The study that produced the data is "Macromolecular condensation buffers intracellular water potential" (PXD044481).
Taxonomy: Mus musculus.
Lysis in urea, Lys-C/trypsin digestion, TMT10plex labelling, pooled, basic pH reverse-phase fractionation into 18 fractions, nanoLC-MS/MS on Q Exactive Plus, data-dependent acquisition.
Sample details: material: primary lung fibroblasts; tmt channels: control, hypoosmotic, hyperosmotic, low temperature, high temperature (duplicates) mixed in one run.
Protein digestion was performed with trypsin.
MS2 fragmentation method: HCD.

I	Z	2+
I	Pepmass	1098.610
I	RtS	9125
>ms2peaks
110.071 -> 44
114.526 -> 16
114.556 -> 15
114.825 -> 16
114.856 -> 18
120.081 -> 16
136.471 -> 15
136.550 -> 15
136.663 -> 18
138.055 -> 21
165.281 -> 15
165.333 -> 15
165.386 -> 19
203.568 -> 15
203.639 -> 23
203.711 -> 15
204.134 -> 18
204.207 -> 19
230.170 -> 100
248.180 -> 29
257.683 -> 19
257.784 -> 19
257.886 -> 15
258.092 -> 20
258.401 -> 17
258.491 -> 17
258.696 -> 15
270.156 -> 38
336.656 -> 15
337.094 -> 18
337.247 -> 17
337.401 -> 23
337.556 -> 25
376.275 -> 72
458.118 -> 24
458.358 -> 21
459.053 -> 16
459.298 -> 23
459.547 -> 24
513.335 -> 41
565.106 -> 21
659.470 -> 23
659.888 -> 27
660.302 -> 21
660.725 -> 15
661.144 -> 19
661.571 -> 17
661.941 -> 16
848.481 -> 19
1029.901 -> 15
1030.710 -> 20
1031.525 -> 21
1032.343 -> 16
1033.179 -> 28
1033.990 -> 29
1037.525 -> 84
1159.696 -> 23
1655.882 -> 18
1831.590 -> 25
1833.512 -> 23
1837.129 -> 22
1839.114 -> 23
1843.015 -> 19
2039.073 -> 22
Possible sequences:
#1 [Acetyl]-ARPLEEALDVIVSTFHK[TMT6plex] (90%)
Theoretical neutral mass: 2195.2153 Da | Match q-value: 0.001 | Protein's organism: Mus musculus | Neutral mass: 2195.205 Da | Order not shown by the fragments: A1-R2, P3-D9, V10-V12, S13-F15
Marked peaks:
  230.17 tag ion
  1037.53 b9
  376.28 y1
  110.07 immonium H
  513.34 y2
  270.16 b2
  1159.70 y8
  848.48 y5
  120.08 immonium F